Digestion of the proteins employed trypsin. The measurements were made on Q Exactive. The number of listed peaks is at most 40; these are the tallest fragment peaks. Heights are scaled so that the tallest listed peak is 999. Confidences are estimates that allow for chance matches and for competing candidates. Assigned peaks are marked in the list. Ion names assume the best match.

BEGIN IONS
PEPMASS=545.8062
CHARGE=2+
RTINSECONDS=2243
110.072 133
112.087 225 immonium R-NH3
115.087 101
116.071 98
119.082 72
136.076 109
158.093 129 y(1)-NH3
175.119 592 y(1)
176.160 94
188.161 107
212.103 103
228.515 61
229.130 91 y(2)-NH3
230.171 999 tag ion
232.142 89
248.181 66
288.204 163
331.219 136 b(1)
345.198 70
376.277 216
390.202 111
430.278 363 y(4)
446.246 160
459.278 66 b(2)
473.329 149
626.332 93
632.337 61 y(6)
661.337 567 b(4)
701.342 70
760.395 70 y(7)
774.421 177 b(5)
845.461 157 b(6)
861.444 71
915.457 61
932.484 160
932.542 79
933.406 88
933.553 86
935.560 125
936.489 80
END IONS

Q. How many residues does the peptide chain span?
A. A total of 8 residues.

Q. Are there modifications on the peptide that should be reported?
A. Yes. To be listed: a TMT 6/10/11-plex tag on the N-terminus.

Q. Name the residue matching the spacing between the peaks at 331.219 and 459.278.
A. The separation is 128.059, consistent with glutamine (Q) at residue mass 128.059.

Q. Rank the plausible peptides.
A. (tmt)-TQSDLAAR - 99%

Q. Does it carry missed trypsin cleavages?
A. None.

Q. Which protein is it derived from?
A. Glutamate synthase [NADH] (GLT1, Q12680), residues 1523 to 1530.

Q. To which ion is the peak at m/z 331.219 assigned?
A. The signal at m/z 331.219 is annotated b(1): the first residue (T), charge 1+.